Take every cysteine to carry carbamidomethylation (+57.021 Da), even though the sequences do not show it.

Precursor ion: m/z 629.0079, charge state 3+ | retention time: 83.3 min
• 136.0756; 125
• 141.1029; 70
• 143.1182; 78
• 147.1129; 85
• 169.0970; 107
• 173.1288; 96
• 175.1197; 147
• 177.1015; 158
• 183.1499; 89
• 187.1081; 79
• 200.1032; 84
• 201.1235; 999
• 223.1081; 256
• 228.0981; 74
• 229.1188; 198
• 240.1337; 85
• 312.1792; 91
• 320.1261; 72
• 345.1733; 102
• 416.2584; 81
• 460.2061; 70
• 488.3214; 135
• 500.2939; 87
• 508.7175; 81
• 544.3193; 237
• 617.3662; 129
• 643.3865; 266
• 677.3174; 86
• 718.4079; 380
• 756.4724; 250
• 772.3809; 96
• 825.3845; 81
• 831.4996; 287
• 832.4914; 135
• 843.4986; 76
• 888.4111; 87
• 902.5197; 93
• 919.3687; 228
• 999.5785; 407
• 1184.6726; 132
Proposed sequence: DISSAVQANPALTELSLR
Conf.: high
Modifications: none | Chemical formula: C80H137N23O29 | Monoisotopic mass: 1883.9953 Da | Mass error: +3.5 ppm | Cleavages seen: 10 of 17 | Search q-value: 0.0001 | Organism: Mus musculus | Neutral mass: 1884.002 Da | Order not fixed by the main ion series: D1-I2, S3-Q7, L15-L17
Peak identities:
* 141.1029 = int. PA-CO
* 169.0970 = int. PA
* 175.1197 = y1
* 200.1032 = int. QA
* 201.1235 = a2
* 229.1188 = b2
* 416.2584 = y7++
* 488.3214 = y4
* 500.2939 = y9++
* 617.3662 = y5
* 718.4079 = y6
* 772.3809 = b8
* 831.4996 = y7
* 902.5197 = y8
* 999.5785 = y9
* 1184.6726 = y11

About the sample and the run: Species of origin: Mus musculus. Whole mouse brain lysed in SDC, reduced/alkylated, trypsin digested, HLB-SPE cleanup; Easy-nLC 1000 with 7 cm C18-AQ column, 12 or 120 min gradients, Q Exactive positive mode, top-15 DDA HCD. Recorded for this sample: material: brain tryptic digest; dose: 100 ng peptide injected. Cleavage enzyme: trypsin. Instrument: Q Exactive, HCD.